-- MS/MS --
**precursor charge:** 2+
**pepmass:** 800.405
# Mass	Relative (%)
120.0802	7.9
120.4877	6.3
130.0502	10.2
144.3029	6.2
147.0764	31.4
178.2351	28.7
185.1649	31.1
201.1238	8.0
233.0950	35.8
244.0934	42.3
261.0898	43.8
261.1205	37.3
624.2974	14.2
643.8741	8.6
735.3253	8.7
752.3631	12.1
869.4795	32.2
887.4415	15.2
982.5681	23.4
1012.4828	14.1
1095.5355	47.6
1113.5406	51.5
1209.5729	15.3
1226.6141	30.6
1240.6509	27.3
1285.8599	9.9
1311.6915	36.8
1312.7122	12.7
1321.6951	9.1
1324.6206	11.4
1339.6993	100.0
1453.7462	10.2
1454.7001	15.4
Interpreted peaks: 147.08: y1 +Q, 261.12: y2 +N, 869.48: y7, 982.57: y8 +L, 1240.65: y10 +EE, 261.09: b2 +EM, 887.44: b7, 1113.54: b9 +PE, 1226.61: b10 +I, 1339.70: b11 +I, 1453.75: b12 +N, 130.05: y1-NH3, 244.09: y2-NH3, 1095.54: b9-H2O, 1209.57: b10-NH3, 1321.70: b11-H2O, 233.10: a2
Possible peptides:
1. EMVEELRPEIINQ, confident, 99%
Mods: none
Formula: C68H114N18O24S
Monoisotopic mass: 1598.7974 Da
Matched intensity: 71%
Bonds covered: 9 of 12
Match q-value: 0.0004
Taxon: Spodoptera frugiperda
Neutral mass: 1598.795 Da
Cleavage: one end was not made by the enzyme
Residues the ladder does not order: E1-M2, P8-E9

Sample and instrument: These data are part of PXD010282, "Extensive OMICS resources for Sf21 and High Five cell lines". Organisms in this study: Spodoptera frugiperda and Trichoplusia ni. The sample: strain: High Five; material: cells; extract: tryptic peptides, high pH reversed-phase prefractionated; method: MaxQuant Andromeda peak list, HCD FTMS. Digestion was done with trypsin. Processing: isotope clusters collapsed and converted to charge 1; other peaks left as measured.